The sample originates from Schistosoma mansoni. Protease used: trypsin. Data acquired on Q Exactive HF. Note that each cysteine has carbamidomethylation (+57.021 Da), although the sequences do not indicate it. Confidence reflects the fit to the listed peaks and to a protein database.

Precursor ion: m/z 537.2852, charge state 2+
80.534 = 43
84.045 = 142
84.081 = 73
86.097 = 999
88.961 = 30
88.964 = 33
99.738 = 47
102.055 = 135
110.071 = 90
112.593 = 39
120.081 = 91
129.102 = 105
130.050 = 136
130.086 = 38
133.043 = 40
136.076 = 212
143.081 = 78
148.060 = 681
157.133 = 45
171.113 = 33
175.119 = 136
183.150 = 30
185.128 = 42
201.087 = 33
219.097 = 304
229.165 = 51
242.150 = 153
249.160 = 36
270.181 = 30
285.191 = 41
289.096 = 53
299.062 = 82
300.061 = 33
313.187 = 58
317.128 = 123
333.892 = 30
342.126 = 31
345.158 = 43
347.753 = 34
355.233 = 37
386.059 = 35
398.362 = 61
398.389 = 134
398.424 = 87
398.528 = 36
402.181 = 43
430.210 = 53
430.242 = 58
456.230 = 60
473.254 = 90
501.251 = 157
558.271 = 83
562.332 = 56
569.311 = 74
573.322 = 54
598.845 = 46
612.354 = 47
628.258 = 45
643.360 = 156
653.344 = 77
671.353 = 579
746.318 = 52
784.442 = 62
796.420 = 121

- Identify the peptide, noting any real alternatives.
  LACGVIGLAAE - high, 99%

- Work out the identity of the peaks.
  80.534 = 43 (n/a)
84.045 = 142 (imm(E-H2O))
84.081 = 73 (n/a)
86.097 = 999 (imm(L/I))
88.961 = 30 (n/a)
88.964 = 33 (n/a)
99.738 = 47 (n/a)
102.055 = 135 (imm(E))
110.071 = 90 (n/a)
112.593 = 39 (n/a)
120.081 = 91 (n/a)
129.102 = 105 (n/a)
130.050 = 136 (y1-H2O)
130.086 = 38 (n/a)
133.043 = 40 (imm(C(cam)))
136.076 = 212 (n/a)
143.081 = 78 (internal AA)
148.060 = 681 (y1)
157.133 = 45 (a2)
171.113 = 33 (internal IG)
175.119 = 136 (n/a)
183.150 = 30 (n/a)
185.128 = 42 (b2)
201.087 = 33 (y2-H2O)
219.097 = 304 (y2)
229.165 = 51 (n/a)
242.150 = 153 (internal GLA)
249.160 = 36 (n/a)
270.181 = 30 (internal GVI)
285.191 = 41 (n/a)
289.096 = 53 (internal ACG)
299.062 = 82 (n/a)
300.061 = 33 (n/a)
313.187 = 58 (internal GLAA)
317.128 = 123 (internal CGV)
333.892 = 30 (n/a)
342.126 = 31 (n/a)
345.158 = 43 (b3)
347.753 = 34 (n/a)
355.233 = 37 (internal IGLA)
386.059 = 35 (n/a)
398.362 = 61 (n/a)
398.389 = 134 (n/a)
398.424 = 87 (n/a)
398.528 = 36 (n/a)
402.181 = 43 (b4)
430.210 = 53 (internal CGVI)
430.242 = 58 (n/a)
456.230 = 60 (n/a)
473.254 = 90 (a5)
501.251 = 157 (b5)
558.271 = 83 (n/a)
562.332 = 56 (n/a)
569.311 = 74 (n/a)
573.322 = 54 (y6)
598.845 = 46 (n/a)
612.354 = 47 (n/a)
628.258 = 45 (n/a)
643.360 = 156 (a7)
653.344 = 77 (b7-H2O)
671.353 = 579 (b7)
746.318 = 52 (n/a)
784.442 = 62 (b8)
796.420 = 121 (n/a)

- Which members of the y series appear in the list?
  y1, y2 and y6.

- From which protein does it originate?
  Superoxide dismutase [Cu-Zn] (SOD, Q01137), residues 143 to 153.